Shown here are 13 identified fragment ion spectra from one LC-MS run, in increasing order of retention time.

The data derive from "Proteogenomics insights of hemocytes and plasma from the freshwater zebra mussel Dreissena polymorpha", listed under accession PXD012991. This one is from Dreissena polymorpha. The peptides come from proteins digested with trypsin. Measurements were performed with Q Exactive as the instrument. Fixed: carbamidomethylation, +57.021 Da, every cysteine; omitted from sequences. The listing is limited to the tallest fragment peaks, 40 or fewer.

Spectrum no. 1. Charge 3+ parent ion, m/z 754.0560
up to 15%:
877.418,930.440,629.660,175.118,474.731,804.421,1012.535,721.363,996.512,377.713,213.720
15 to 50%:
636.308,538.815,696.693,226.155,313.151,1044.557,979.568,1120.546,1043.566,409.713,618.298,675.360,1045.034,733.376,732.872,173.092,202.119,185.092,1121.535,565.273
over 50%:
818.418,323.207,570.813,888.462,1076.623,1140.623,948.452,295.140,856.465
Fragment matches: 175.118 -> y1 +R | 721.363 -> y7 | 818.418 -> y8 +P | 409.713 -> y8^2 | 1043.566 -> y10 +PK | 1140.623 -> y11 +P | 570.813 -> y11^2 | 804.421 -> y16^2 | 888.462 -> y18^2 +PA | 696.693 -> y21^3 +PSQ | 173.092 -> b2 +TA | 877.418 -> b9 | 1120.546 -> b12 +TAA | 377.713 -> y8-CH4SO^2 | 979.568 -> y10-CH4SO | 1076.623 -> y11-CH4SO | 538.815 -> y11-CH4SO^2 | 856.465 -> y18-CH4SO^2 | 636.308 -> b7-NH3 | 185.092 -> internal PS | 226.155 -> internal PK | 295.140 -> internal PSQ-H2O | 313.151 -> internal PSQ | 323.207 -> internal PPK | 565.273 -> internal PAHSTA | 618.298 -> internal PSQPAH
Putative IDs: {"TAPSQPAHSTAAPPKPTGM(ox)GAIR": 0.85, "something unlisted": 0.15}

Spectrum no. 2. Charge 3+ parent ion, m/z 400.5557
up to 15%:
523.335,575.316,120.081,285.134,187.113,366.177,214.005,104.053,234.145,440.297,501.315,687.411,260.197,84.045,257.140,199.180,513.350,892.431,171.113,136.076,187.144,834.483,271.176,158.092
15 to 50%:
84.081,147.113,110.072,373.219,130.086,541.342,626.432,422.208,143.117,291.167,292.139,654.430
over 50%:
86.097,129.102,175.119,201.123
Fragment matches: 175.119 -> y1 +R | 373.219 -> y3 +PT | 187.113 -> y3^2 | 501.315 -> y4 +K | 687.411 -> y6 +SV | 834.483 -> y7 +F | 366.177 -> b3 +DLH | 158.092 -> y1-NH3 | 201.123 -> a2 | 257.140 -> internal HF-CO | 285.134 -> internal HF | 84.081 -> imm K-NH3 | 86.097 -> imm L/I | 110.072 -> imm H | 120.081 -> imm F
Putative IDs: {"DLHFSVKPTR": 0.99}

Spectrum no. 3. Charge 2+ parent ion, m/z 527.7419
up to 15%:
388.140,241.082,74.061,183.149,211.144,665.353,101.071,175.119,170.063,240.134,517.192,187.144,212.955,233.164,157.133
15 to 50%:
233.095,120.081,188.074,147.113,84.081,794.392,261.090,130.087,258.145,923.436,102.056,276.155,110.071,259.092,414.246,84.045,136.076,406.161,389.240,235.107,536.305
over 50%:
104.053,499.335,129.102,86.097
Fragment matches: 147.113 -> y1 +K | 276.155 -> y2 +E | 389.240 -> y3 +I | 536.305 -> y4 +F | 665.353 -> y5 +E | 794.392 -> y6 +E | 923.436 -> y7 +E | 261.090 -> b2 +ME | 129.102 -> y1-H2O | 130.087 -> y1-NH3 | 258.145 -> y2-H2O | 233.095 -> a2 | 241.082 -> internal EE-H2O | 259.092 -> internal EE | 406.161 -> internal EEF | 84.045 -> imm E-H2O | 84.081 -> imm K-NH3 | 86.097 -> imm L/I | 102.056 -> imm E | 104.053 -> imm M | 120.081 -> imm F
Putative IDs: {"MEEEFIEK": 0.99}

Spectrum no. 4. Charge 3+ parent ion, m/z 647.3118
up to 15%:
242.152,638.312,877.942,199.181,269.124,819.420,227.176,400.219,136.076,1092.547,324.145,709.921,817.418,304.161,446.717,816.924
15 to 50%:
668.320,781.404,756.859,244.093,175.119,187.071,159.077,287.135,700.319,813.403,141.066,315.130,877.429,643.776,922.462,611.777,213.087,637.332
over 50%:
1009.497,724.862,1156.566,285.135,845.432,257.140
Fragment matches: 175.119 -> y1 +R | 304.161 -> y2 +E | 643.776 -> y10^2 | 700.319 -> y11^2 +L | 756.859 -> y12^2 +L | 813.403 -> y13^2 +I | 877.429 -> y15^2 +GA | 187.071 -> b2 +GE | 244.093 -> b3 +G | 315.130 -> b4 +A | 287.135 -> y2-NH3 | 611.777 -> y10-CH4SO^2 | 668.320 -> y11-CH4SO^2 | 724.862 -> y12-CH4SO^2 | 781.404 -> y13-CH4SO^2 | 845.432 -> y15-CH4SO^2 | 159.077 -> a2 | 242.152 -> internal GAI | 136.076 -> imm Y
Putative IDs: {"GEGAILLNSEGERYM(ox)ER": 0.99}

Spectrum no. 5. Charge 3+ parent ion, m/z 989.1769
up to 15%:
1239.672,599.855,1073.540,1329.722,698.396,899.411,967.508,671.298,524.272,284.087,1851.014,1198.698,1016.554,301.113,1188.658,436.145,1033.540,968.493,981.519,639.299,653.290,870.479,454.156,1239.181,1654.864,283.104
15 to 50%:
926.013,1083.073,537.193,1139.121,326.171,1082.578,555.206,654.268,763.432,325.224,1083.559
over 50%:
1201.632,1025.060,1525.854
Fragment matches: 698.396 -> y7 | 870.479 -> y9 +TA | 1033.540 -> y10 +Y | 1201.632 -> y12 +PA | 1329.722 -> y13 +K | 1525.854 -> y15 +PV | 763.432 -> y15^2 | 1851.014 -> y18 +PVE | 926.013 -> y18^2 | 1025.060 -> y20^2 +PT | 1082.578 -> y21^2 +D | 1139.121 -> y22^2 +I | 1188.658 -> y23^2 +V | 1239.181 -> y24^2 +T | 301.113 -> b3 +QGD | 1016.554 -> y20-NH3^2 | 283.104 -> b3-H2O | 284.087 -> b3-NH3 | 671.298 -> b7-H2O | 899.411 -> b9-H2O | 325.224 -> internal PVK | 326.171 -> internal IDP | 524.272 -> internal PTPVE | 1083.073 -> y21^2 iso1
Putative IDs: {"QGDSTTVIDPTPVEPVKPAYTAPSRPGGK": 0.99}

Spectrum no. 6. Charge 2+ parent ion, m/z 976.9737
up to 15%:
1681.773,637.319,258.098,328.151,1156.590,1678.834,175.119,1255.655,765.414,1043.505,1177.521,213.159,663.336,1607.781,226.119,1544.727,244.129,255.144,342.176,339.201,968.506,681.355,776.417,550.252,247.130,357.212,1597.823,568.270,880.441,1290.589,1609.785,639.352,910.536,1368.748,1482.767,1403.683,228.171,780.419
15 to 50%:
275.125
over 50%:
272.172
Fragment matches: 175.119 -> y1 +R | 272.172 -> y2 +P | 1177.521 -> y11 | 1403.683 -> y13 +LI | 1607.781 -> y15 +GF | 1678.834 -> y16 +A | 275.125 -> b2 +HH | 550.252 -> b5 +AGF | 663.336 -> b6 +L | 776.417 -> b7 +I | 1681.773 -> b16 | 255.144 -> y2-NH3 | 328.151 -> b3-H2O | 247.130 -> a2
Putative IDs: {"HHAGFLISLQCGGSTDPR": 0.90}
Further peaks fit a co-eluting peptide: DKLNNLVLYDKPTYEK [z=2] - 244.129 -> b2 | 357.212 -> b3 | 637.319 -> y5 | 765.414 -> y6 | 880.441 -> y7 | 910.536 -> b8 | 1043.505 -> y8 | 1156.590 -> y9 | 1255.655 -> y10 | 1368.748 -> y11

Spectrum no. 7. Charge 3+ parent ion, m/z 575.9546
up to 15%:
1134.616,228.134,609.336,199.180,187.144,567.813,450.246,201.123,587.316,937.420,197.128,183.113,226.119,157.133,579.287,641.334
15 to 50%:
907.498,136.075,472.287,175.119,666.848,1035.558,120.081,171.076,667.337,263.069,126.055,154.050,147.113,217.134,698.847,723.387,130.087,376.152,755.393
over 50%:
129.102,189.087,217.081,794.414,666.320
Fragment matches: 175.119 -> y1 +R | 450.246 -> y3 +FQ | 579.287 -> y4 +E | 666.320 -> y5 +S | 794.414 -> y6 +K | 907.498 -> y7 +I | 1035.558 -> y8 +Q | 1134.616 -> y9 +V | 567.813 -> y9^2 | 641.334 -> y10^2 +M(ox) | 698.847 -> y11^2 +D | 755.393 -> y12^2 +I | 217.081 -> b2 +SE | 609.336 -> y10-CH4SO^2 | 666.848 -> y11-CH4SO^2 | 723.387 -> y12-CH4SO^2 | 189.087 -> a2 | 228.134 -> internal VQ | 263.069 -> internal DM(ox) | 376.152 -> internal IDM(ox) | 120.081 -> imm F
Putative IDs: {"SEIDM(ox)VQIKSEFQR": 0.99}

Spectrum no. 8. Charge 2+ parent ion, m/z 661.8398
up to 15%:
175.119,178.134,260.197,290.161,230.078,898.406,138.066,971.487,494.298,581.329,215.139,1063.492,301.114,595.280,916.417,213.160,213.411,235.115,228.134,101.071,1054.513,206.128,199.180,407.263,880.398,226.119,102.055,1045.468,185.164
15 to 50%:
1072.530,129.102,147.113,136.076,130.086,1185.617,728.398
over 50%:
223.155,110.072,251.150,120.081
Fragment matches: 147.113 -> y1 +K | 260.197 -> y2 +L | 407.263 -> y3 +F | 494.298 -> y4 +S | 581.329 -> y5 +S | 728.398 -> y6 +F | 971.487 -> y9 +GAD | 1072.530 -> y10 +T | 1185.617 -> y11 +L | 251.150 -> b2 +HL | 595.280 -> b6 | 916.417 -> b9 +FSS | 1063.492 -> b10 +F | 129.102 -> y1-H2O | 130.086 -> y1-NH3 | 1054.513 -> y10-H2O | 898.406 -> b9-H2O | 1045.468 -> b10-H2O | 223.155 -> a2 | 215.139 -> internal LT | 110.072 -> imm H | 120.081 -> imm F
Putative IDs: {"HLTGADFSSFLK": 0.99}

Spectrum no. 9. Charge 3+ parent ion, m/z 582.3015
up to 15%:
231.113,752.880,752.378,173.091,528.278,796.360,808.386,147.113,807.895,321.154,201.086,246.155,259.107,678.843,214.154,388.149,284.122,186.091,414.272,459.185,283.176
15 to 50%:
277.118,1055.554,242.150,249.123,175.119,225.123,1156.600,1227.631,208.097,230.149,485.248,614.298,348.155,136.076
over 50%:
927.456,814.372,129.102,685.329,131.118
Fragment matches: 175.119 -> y1 +R | 485.248 -> y3 +FY | 614.298 -> y4 +E | 685.329 -> y5 +A | 814.372 -> y6 +E | 927.456 -> y7 +I | 1055.554 -> y8 +K | 528.278 -> y8^2 | 1156.600 -> y9 +T | 1227.631 -> y10 +A | 678.843 -> y11^2 +E | 752.378 -> y12^2 +F | 242.150 -> b2 +LQ | 321.154 -> y2-NH3 | 796.360 -> y6-H2O | 807.895 -> y13-NH3^2 | 225.123 -> b2-NH3 | 214.154 -> a2 | 173.091 -> internal AT | 201.086 -> internal EA | 230.149 -> internal TK | 249.123 -> internal FE-CO | 259.107 -> internal FE-H2O | 277.118 -> internal FE | 348.155 -> internal FEA | 414.272 -> internal ATKI | 136.076 -> imm Y | 752.880 -> y12^2 iso1
Putative IDs: {"LQFEATKIEAEFYR": 0.99}

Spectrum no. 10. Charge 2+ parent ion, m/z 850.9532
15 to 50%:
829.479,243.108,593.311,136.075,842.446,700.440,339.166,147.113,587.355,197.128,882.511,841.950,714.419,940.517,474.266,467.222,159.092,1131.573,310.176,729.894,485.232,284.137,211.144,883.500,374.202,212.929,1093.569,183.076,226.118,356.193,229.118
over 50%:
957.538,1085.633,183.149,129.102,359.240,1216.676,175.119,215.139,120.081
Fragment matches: 175.119 -> y1 +R | 359.240 -> y3 +AI | 474.266 -> y4 +D | 587.355 -> y5 +L | 700.440 -> y6 +I | 829.479 -> y7 +E | 957.538 -> y8 +Q | 1085.633 -> y9 +K | 1216.676 -> y10 +M | 729.894 -> y12^2 +NQ | 485.232 -> b4 | 940.517 -> y8-NH3 | 339.166 -> b3-H2O | 467.222 -> b4-H2O | 215.139 -> a2 | 841.950 -> precursor-H2O^2 | 842.446 -> precursor-NH3^2 | 229.118 -> internal LD | 243.108 -> internal NQ | 356.193 -> internal INQ
Putative IDs: {"EINQMKQEILDAIR": 0.99}

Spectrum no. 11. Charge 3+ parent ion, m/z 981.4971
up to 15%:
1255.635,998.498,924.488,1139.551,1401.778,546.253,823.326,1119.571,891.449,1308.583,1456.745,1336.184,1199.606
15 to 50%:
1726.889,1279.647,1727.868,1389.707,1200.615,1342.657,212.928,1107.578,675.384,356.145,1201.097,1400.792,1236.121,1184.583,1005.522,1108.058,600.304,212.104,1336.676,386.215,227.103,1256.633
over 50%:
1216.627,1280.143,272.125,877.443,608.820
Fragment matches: 675.384 -> y6 | 877.443 -> y8 +SD | 1005.522 -> y9 +K | 1119.571 -> y10 +N | 1216.627 -> y11 +P | 608.820 -> y11^2 | 1727.868 -> y16 | 1107.578 -> y20^2 | 1200.615 -> y21^2 +W | 1236.121 -> y22^2 +A | 1279.647 -> y23^2 +S | 1336.184 -> y24^2 +L | 272.125 -> b3 +GDV | 1726.889 -> b16 | 1199.606 -> y11-NH3 | 600.304 -> y11-NH3^2 | 212.104 -> internal PN | 1280.143 -> y23^2 iso1 | 1336.676 -> y24^2 iso1
Putative IDs: {"GDVLSAWCGIRPLVSDPNKSDTQSIAR": 0.90}

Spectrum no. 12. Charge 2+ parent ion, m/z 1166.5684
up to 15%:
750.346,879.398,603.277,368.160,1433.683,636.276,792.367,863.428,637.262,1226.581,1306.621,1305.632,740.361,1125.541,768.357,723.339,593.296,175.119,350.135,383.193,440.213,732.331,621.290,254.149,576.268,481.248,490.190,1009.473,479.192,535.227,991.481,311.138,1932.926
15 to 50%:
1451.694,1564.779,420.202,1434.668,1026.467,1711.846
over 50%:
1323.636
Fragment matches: 175.119 -> y1 +R | 420.202 -> y3 +NM | 535.227 -> y4 +D | 636.276 -> y5 +T | 792.367 -> y7 +GV | 879.398 -> y8 +S | 1026.467 -> y9 +F | 1125.541 -> y10 +V | 1226.581 -> y11 +T | 1323.636 -> y12 +P | 1451.694 -> y13 +Q | 1564.779 -> y14 +I | 1711.846 -> y15 +F | 621.290 -> b6 | 768.357 -> b7 +F | 1305.632 -> y12-H2O | 1433.683 -> y13-H2O | 1434.668 -> y13-NH3 | 254.149 -> b3-H2O | 383.193 -> b4-H2O | 440.213 -> b5-H2O | 603.277 -> b6-H2O | 750.346 -> b7-H2O | 863.428 -> b8-H2O | 991.481 -> b9-H2O | 593.296 -> a6 | 740.361 -> a7 | 311.138 -> internal YF | 350.135 -> internal EGY | 368.160 -> internal GYF | 481.248 -> internal GYFI
Putative IDs: {"LGTEGYFIQPTVFSGVTDNMR": 0.99}

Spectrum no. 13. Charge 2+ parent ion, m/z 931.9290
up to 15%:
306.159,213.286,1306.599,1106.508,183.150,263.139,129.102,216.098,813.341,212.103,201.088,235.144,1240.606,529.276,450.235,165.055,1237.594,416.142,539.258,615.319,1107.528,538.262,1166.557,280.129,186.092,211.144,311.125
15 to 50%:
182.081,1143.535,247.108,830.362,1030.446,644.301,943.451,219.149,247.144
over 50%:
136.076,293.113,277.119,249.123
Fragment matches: 182.081 -> y1 +Y | 311.125 -> y2 +E | 201.088 -> b2 +EA | 615.319 -> b6 | 1030.446 -> b10 | 1143.535 -> b11 +I | 1306.599 -> b12 +Y | 293.113 -> y2-H2O | 539.258 -> y4-H2O | 280.129 -> b3-H2O | 450.235 -> b5-H2O | 183.150 -> internal PL-CO | 211.144 -> internal PL | 219.149 -> internal VF-CO | 235.144 -> internal YV-CO | 247.144 -> internal VF | 249.123 -> internal FE-CO | 263.139 -> internal YV | 277.119 -> internal FE | 416.142 -> internal NDGE | 529.276 -> internal PLGFN | 136.076 -> imm Y
Putative IDs: {"EAPLGFNDGEIYVFEY": 0.90}